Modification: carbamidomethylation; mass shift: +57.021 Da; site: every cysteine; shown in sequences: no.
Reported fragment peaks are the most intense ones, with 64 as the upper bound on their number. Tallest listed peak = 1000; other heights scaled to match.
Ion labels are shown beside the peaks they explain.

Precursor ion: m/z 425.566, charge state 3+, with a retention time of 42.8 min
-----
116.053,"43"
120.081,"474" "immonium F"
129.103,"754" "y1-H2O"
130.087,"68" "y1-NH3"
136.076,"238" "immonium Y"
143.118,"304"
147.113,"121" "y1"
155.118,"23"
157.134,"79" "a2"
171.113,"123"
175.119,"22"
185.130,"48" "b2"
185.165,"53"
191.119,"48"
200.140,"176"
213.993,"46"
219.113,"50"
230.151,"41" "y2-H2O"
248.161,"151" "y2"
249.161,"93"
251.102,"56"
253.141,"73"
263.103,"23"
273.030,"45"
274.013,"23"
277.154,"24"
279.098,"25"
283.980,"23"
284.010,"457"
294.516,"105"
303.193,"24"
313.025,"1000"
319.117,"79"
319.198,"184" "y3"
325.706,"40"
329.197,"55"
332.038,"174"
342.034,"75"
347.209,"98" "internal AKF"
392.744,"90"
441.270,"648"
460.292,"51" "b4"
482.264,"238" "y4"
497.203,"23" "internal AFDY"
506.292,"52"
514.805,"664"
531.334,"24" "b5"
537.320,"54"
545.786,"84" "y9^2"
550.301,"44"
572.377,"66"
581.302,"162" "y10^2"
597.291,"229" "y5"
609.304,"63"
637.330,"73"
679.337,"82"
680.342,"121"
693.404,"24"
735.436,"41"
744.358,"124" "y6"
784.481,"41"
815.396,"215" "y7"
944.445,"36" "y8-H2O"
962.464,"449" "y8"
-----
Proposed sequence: IAKFAFDYATK (confidence 0.99)
Elemental formula: C62H91N13O16; Monoisotopic mass: 1273.6707 Da; Share of listed intensity explained: 42%; Organism: Homo sapiens; Measured neutral mass: 1273.676 Da; Residues the ladder does not order: none

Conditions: Organism of origin: Homo sapiens. Digestion protease: trypsin. The technique used to fragment the peptides was HCD.